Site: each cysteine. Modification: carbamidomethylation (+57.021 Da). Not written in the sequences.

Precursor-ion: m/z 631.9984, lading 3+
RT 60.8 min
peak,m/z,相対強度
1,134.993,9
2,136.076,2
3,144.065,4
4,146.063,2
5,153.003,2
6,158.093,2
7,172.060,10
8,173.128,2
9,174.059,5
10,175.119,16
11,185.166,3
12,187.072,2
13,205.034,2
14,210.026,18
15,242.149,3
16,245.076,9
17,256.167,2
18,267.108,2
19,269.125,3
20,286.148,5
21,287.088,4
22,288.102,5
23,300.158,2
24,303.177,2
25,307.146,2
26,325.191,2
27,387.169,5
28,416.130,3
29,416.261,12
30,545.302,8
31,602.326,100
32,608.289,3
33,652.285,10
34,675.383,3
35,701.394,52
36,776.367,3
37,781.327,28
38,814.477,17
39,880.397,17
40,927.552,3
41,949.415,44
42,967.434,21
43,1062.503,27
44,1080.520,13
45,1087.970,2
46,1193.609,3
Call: [Acetyl]-MNVQHEVSLLVGEIQR
Confidence in the match: 0.99
Chemical formula: C81H136N24O26S | Monoisotopic mass: 1892.9778 Da | Precursor mass error: -2.4 ppm | Precursor neutral mass: 1892.973 Da | Residues the ladder does not order: Q4-H5
Peaks accounted for: a1 (146.063); y1-NH3 (158.093); b1 (174.059); y1 (175.119); internal GE (187.072); internal IQ (242.149); internal HE (267.108); y2-NH3 (286.148); b2 (288.102); internal GEI (300.158); y2 (303.177); b3 (387.169); y3 (416.261); y4 (545.302); y5 (602.326); b5 (652.285); y6 (701.394); b6 (781.327); y7 (814.477); b7 (880.397); y8 (927.552); b8-H2O (949.415); b8 (967.434); b9-H2O (1062.503); b9 (1080.520); b10 (1193.609)

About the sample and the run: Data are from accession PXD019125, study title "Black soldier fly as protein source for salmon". Sampled organism(s): Salmo salar. The protein sample was treated with trypsin for digestion. MS/MS on Q Exactive, fragmentation by HCD.